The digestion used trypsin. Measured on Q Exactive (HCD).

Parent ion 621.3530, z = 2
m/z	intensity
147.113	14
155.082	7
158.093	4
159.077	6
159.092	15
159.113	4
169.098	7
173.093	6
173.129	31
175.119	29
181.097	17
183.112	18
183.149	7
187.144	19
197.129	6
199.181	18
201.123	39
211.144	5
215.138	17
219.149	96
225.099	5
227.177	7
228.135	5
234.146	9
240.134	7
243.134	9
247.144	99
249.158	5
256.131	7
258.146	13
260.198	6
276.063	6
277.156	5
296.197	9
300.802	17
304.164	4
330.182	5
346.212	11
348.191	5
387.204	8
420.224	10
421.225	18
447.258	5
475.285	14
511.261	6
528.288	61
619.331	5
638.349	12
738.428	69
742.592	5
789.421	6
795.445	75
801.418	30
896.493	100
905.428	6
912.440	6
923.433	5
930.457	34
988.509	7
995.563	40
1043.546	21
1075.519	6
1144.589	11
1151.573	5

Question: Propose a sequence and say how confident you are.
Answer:
1) VFVTGPLPAQGR: near certain

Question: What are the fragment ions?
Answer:
ion	m/z
internal-GP	155.082
y1-NH3	158.093
internal-TG	159.077
internal-PA	169.098
y1	175.119
internal-PL-CO	183.149
internal-PL	211.144
a2	219.149
internal-VTG-H2O	240.134
b2	247.144
internal-TGP	256.131
internal-VTG	258.146
internal-FVT-H2O	330.182
b3	346.212
internal-FVT	348.191
b4	447.258
y5-NH3	511.261
y5	528.288
y7	738.428
y8	795.445
y9	896.493
y10	995.563
Likely co-fragmented peptide: VTIEYYSQLK (2+), giving y1 147.113, b2 201.123, y2 260.198, y4 475.285, y5 638.349, y6 801.418, y7 930.457, y8 1043.546, y9 1144.589